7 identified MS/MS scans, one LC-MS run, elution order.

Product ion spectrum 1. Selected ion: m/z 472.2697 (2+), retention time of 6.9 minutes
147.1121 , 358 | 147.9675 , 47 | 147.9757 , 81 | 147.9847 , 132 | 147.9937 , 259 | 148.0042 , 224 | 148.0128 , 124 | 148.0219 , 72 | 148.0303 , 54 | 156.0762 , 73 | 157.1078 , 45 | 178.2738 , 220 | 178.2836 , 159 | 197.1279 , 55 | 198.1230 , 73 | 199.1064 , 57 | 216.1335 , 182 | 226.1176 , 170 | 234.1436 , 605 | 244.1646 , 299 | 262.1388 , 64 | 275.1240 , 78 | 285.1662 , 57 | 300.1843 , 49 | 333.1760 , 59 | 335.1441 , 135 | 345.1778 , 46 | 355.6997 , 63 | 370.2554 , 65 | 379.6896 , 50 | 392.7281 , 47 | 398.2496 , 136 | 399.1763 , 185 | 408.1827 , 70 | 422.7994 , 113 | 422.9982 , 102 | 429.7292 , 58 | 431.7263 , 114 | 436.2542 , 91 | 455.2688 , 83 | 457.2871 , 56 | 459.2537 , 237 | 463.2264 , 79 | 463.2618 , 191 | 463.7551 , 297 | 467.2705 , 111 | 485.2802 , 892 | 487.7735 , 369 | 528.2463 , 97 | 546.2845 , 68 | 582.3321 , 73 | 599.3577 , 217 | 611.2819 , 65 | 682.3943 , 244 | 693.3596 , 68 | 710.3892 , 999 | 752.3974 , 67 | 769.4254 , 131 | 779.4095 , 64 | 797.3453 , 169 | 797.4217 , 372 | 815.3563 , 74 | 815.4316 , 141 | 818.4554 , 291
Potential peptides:
  RQLSPQSK	0.99
Monoisotopic mass: 942.5247 Da; Bonds covered: 6 of 7; Protein's organism: Homo sapiens
Peaks accounted for: 147.1121 y1; 198.1230 int(PQ-28); 216.1335 y2-18; 226.1176 int(PQ); 234.1436 y2; 285.1662 b2; 345.1778 y3-17; 355.6997 b6(2+); 370.2554 a3; 398.2496 b3; 457.2871 a4; 459.2537 y4; 463.2618 prec-18(2+); 463.7551 prec-17(2+); 467.2705 b4-18; 485.2802 b4; 546.2845 y5; 582.3321 b5; 682.3943 a6; 693.3596 b6-17; 710.3892 b6; 769.4254 a7; 779.4095 b7-18; 797.4217 b7

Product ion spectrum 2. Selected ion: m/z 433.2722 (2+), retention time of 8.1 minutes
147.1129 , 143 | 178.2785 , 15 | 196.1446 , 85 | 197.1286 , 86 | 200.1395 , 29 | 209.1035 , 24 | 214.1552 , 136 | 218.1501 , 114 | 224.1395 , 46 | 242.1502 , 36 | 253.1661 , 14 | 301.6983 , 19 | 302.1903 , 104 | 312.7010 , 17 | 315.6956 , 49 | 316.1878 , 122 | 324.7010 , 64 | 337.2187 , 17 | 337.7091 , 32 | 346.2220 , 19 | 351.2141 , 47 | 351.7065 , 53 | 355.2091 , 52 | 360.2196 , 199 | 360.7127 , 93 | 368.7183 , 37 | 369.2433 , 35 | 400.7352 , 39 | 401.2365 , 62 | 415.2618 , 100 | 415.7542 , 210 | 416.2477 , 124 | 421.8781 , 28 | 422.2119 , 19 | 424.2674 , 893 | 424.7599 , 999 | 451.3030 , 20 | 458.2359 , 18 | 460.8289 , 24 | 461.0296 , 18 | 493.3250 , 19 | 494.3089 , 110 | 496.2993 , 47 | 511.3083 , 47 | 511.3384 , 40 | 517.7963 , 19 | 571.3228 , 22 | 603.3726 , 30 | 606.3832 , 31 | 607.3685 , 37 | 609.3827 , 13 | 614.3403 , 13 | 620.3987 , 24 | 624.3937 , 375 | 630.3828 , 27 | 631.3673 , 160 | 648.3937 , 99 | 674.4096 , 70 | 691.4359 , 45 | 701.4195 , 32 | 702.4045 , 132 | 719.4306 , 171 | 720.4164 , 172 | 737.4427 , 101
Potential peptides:
  QLLRHAK	0.99
Monoisotopic mass: 864.5294 Da; Bonds covered: 6 of 6
Peaks accounted for: 147.1129 y1; 200.1395 y2-18; 209.1035 int(HA); 214.1552 a2; 218.1501 y2; 224.1395 b2-18; 242.1502 b2; 312.7010 y5(2+); 315.6956 b5-18(2+); 316.1878 b5-17(2+); 324.7010 b5(2+); 351.2141 b6-18(2+); 351.7065 b6-17(2+); 355.2091 y3; 360.2196 b6(2+); 369.2433 y6(2+); 424.2674 prec-18(2+); 424.7599 prec-17(2+); 493.3250 b4-18; 494.3089 b4-17; 511.3083 y4; 511.3384 b4; 607.3685 y5-17; 620.3987 a5; 624.3937 y5; 630.3828 b5-18; 631.3673 b5-17; 648.3937 b5; 691.4359 a6; 701.4195 b6-18; 702.4045 b6-17; 719.4306 b6

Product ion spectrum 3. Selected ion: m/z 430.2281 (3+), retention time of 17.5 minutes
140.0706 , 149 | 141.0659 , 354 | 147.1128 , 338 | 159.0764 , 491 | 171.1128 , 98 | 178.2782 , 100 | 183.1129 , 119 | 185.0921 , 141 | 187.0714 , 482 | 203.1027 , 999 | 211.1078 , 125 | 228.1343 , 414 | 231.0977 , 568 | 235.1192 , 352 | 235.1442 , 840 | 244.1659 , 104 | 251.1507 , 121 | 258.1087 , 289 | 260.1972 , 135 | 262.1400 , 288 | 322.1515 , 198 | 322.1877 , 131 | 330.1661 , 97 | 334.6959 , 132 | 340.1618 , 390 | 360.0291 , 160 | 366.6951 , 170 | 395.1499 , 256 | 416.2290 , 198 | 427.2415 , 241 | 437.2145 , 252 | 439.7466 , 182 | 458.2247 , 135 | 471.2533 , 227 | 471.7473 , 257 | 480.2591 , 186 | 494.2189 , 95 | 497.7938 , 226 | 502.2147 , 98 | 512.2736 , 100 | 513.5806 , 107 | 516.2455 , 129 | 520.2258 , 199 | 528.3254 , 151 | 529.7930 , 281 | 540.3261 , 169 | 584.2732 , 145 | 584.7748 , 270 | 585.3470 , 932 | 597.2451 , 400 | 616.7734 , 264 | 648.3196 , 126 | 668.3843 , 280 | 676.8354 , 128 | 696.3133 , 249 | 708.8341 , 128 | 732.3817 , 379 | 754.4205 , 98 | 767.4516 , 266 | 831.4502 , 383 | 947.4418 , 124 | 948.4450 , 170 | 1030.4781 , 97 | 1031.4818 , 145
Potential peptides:
  TEVQVM(ox)GGARPK	0.99
Monoisotopic mass: 1287.6605 Da; Bonds covered: 8 of 11; Protein's organism: Homo sapiens
Peaks accounted for: 147.1128 y1; 203.1027 a2; 231.0977 b2; 244.1659 y2; 330.1661 b3; 334.6959 y7-64(2+); 366.6951 y7(2+); 416.2290 y8(2+); 458.2247 b4; 471.7473 y9-17(2+); 480.2591 y9(2+); 497.7938 y10-64(2+); 528.3254 y5; 529.7930 y10(2+); 585.3470 y6; 668.3843 y7-64; 732.3817 y7; 767.4516 y8-64; 831.4502 y8

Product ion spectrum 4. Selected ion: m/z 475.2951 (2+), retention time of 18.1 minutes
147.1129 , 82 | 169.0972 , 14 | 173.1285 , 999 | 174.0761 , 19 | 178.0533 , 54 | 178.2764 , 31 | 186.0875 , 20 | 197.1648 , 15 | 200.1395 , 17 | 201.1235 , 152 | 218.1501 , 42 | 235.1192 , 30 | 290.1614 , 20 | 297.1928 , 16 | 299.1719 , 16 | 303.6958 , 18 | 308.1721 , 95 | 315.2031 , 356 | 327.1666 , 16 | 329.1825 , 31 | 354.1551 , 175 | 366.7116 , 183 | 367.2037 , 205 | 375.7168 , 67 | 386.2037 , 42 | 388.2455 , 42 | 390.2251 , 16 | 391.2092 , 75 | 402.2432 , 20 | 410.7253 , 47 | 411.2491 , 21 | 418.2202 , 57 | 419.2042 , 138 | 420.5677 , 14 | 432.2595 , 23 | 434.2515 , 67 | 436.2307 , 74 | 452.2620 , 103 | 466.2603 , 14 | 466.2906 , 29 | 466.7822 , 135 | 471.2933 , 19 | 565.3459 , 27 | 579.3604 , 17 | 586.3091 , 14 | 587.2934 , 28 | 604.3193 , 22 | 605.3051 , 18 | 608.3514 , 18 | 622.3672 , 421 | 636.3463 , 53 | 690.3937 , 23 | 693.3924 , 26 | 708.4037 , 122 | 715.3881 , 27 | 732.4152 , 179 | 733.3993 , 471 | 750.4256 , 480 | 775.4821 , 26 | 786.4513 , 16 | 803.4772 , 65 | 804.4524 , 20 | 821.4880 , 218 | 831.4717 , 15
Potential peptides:
  KLERYLK	0.85
Monoisotopic mass: 948.5757 Da; Bonds covered: 5 of 6
Peaks accounted for: 147.1129 y1; 402.2432 b6(2+); 411.2491 y6(2+); 466.2906 prec-18(2+); 466.7822 prec-17(2+); 579.3604 y4; 690.3937 b5; 708.4037 y5; 775.4821 a6; 786.4513 b6-17; 803.4772 b6; 821.4880 y6
Looks chimeric with: SIQGIHPAK [z=2] - 201.1235 b2; 218.1501 y2; 315.2031 y3; 329.1825 b3; 386.2037 b4; 452.2620 y4; 565.3459 y5; 622.3672 y6; 636.3463 b6; 733.3993 b7; 750.4256 y7

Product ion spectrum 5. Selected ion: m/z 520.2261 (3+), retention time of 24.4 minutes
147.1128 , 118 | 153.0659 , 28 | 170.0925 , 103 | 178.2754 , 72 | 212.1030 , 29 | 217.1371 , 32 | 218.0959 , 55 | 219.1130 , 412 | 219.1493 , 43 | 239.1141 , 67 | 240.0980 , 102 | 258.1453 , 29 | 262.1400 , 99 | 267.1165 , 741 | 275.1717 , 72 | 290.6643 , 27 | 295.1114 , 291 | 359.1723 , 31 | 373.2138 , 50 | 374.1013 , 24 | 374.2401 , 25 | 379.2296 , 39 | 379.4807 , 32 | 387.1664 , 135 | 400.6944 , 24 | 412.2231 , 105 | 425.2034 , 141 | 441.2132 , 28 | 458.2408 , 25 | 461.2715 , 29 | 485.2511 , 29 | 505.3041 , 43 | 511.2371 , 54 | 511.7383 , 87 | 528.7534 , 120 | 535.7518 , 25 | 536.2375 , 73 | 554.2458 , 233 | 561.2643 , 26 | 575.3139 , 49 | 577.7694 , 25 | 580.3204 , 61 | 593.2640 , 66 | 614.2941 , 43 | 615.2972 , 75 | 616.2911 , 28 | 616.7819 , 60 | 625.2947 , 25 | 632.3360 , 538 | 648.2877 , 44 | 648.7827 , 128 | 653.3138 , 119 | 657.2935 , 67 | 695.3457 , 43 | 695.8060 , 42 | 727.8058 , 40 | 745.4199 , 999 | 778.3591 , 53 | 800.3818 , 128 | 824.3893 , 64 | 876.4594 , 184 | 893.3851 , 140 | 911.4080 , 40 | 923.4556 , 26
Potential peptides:
  NMQDM(ox)VEDYRNK	0.90
Monoisotopic mass: 1557.6552 Da; Bonds covered: 8 of 11; Protein's organism: Homo sapiens
Peaks accounted for: 147.1128 y1; 218.0959 a2; 290.6643 y4(2+); 535.7518 y8(2+); 561.2643 y9-64(2+); 580.3204 y4; 593.2640 y9(2+); 625.2947 y10-64(2+); 648.2877 y10-18(2+); 648.7827 y10-17(2+); 657.2935 y10(2+); 695.3457 y5; 824.3893 y6; 923.4556 y7
Looks chimeric with: YMIGNSVQK [z=2] - 275.1717 y2; 295.1114 b2; 374.2401 y3; 461.2715 y4; 575.3139 y5; 632.3360 y6; 745.4199 y7; 876.4594 y8

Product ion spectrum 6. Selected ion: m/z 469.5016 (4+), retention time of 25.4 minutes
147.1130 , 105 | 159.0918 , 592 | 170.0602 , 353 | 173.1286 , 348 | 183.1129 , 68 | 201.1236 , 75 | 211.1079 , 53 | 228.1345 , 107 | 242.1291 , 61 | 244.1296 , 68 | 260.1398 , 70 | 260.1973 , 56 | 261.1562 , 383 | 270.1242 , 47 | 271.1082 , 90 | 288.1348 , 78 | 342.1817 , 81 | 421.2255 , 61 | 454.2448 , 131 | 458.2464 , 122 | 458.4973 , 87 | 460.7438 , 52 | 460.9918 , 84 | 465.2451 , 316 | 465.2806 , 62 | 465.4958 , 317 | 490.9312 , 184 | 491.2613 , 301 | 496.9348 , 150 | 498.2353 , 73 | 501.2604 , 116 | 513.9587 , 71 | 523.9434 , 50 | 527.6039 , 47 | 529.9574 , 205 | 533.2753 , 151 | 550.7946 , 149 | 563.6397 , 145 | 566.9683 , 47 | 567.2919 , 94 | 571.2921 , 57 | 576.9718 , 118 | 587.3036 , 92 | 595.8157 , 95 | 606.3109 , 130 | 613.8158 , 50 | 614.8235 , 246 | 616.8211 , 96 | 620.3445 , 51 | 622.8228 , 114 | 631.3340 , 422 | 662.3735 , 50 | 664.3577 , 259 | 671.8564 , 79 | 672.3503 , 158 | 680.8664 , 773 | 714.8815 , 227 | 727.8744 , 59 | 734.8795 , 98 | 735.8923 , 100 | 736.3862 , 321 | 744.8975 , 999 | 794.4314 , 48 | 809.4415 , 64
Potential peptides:
  WTVQVASSQRRVTDNK	0.99
Monoisotopic mass: 1873.9759 Da; Bonds covered: 8 of 15
Peaks accounted for: 147.1130 y1; 159.0918 immonium W; 173.1286 int(TV-28); 183.1129 int(TV-18); 201.1236 int(TV); 228.1345 int(VQ); 244.1296 y2-17; 260.1398 a2; 261.1562 y2; 270.1242 b2-18; 288.1348 b2; 421.2255 y11(3+); 454.2448 y12(3+); 465.2451 prec-17(4+); 465.4958 prec-17(4+) M+1; 496.9348 y13(3+); 498.2353 b4-17; 529.9574 y14(3+); 563.6397 y15(3+); 587.3036 y10-17(2+); 595.8157 y10(2+); 622.8228 y11-17(2+); 631.3340 y11(2+); 672.3503 y12-17(2+); 680.8664 y12(2+); 735.8923 y13-18(2+); 736.3862 y13-17(2+); 744.8975 y13(2+); 794.4314 y14(2+)

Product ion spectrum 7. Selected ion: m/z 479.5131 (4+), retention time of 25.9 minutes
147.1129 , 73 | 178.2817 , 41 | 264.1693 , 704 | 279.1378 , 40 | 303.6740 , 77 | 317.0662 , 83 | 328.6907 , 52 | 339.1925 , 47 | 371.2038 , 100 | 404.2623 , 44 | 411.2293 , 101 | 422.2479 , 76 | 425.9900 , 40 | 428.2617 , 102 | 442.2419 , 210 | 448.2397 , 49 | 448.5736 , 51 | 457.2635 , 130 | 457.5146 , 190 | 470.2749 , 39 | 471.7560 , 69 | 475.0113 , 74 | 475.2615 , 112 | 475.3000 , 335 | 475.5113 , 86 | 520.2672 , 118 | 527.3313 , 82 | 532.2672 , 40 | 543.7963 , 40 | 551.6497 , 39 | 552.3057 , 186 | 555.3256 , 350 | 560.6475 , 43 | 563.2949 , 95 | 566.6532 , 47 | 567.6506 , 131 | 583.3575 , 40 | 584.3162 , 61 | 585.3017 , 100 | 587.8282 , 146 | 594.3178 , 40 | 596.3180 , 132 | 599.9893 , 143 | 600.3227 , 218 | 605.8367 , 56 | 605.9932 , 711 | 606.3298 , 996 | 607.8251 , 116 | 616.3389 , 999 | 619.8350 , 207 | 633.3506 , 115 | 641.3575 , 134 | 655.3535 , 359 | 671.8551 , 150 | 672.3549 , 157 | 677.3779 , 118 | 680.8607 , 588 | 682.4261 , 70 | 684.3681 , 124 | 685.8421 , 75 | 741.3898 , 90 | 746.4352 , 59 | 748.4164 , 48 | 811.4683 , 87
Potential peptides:
  VDRAIEGAQRAAAMARTK	0.99
Monoisotopic mass: 1914.0218 Da; Bonds covered: 14 of 17
Peaks accounted for: 147.1129 y1; 303.6740 y5(2+); 339.1925 y6(2+); 371.2038 b3; 404.2623 y3; 411.2293 y12(3+); 425.9900 y16(4+); 442.2419 b4; 470.2749 int(RAIE); 475.0113 prec-18(4+); 475.2615 prec-17(4+); 475.3000 y4; 475.5113 prec-17(4+) M+1; 527.3313 a5; 543.7963 y10-17(2+); 552.3057 y10(2+); 555.3256 b5; 567.6506 y16(3+); 584.3162 b11(2+); 587.8282 y11(2+); 605.9932 y17(3+); 606.3298 y17(3+) M+1; 607.8251 y12-17(2+); 616.3389 y12(2+); 619.8350 b12(2+); 655.3535 b13(2+); 671.8551 y13-18(2+); 672.3549 y13-18(2+) M+1; 677.3779 y6; 680.8607 y13(2+); 684.3681 b6; 741.3898 b7; 748.4164 y7

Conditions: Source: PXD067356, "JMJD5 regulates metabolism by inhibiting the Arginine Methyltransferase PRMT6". The study covers Homo sapiens and Mus musculus. The study asks how the dioxygenase JMJD5 acts on its targets and identifies arginine hydroxylation of ISY1, which then inhibits PRMT6. These runs analyse ISY1 in the presence of wild-type or catalytically dead JMJD5, in triplicate, presumably to detect the JMJD5-dependent hydroxylation. Conditions of this sample: genotype: JMJD5 catalytically dead mutant. The proteins were cleaved with trypsin. Data were collected with HCD fragmentation on Orbitrap Fusion Lumos.